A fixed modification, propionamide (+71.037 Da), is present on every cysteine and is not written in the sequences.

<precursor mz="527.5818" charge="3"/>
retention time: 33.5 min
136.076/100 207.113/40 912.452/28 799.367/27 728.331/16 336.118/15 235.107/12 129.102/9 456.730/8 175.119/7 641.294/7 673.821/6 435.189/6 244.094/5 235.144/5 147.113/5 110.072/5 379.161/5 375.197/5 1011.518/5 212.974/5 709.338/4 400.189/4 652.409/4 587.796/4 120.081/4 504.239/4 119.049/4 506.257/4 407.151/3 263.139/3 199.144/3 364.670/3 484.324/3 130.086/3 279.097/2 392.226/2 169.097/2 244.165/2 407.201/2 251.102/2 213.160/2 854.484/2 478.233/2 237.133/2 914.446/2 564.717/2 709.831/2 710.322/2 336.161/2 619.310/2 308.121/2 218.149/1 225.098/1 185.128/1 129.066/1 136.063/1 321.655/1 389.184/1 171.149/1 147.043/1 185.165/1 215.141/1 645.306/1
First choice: YAGDYVLASHEAER (99%)
Molecular formula: C69H101N19O24; Calculated monoisotopic mass: 1579.7267 Da; Error: -2.0 ppm; Bond coverage: 12 of 13; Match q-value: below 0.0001; From protein: SDPR protein (CAVIN2, Q17QZ6); Protein positions: 435-448; Taxon: Bos taurus; Precursor neutral mass: 1579.724 Da
Assignments: imm H = 110.072; internal-AG = 129.066; imm Y = 136.076; y1 = 175.119; internal-LA = 185.128; internal-VL-CO = 185.165; a2 = 207.113; internal-VL = 213.160; internal-SH = 225.098; b2 = 235.107; internal-YV-CO = 235.144; internal-AGD = 244.094; internal-DY-CO = 251.102; internal-YV = 263.139; internal-DY = 279.097; internal-GDY = 336.118; y6²⁺ = 364.670; y3 = 375.197; a4 = 379.161; y7²⁺ = 400.189; b4 = 407.151; internal-GDYV = 435.189; y8²⁺ = 456.730; y4 = 504.239; y9²⁺ = 506.257; y10²⁺ = 587.796; y5 = 641.294; y11²⁺ = 645.306; y12²⁺ = 673.821; y13²⁺ = 709.338; y6-H2O = 710.322; y6 = 728.331; y7 = 799.367; y8 = 912.452; y9 = 1011.518

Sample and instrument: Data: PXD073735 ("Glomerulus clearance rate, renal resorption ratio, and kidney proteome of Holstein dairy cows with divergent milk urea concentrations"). The biological material was derived from Bos taurus. Conditions of this sample: strain: German Holstein; material: kidney cortex and medulla; medium: total mixed ration, 15% crude protein. Protein cleavage by trypsin. The instrument used was Q Exactive HF.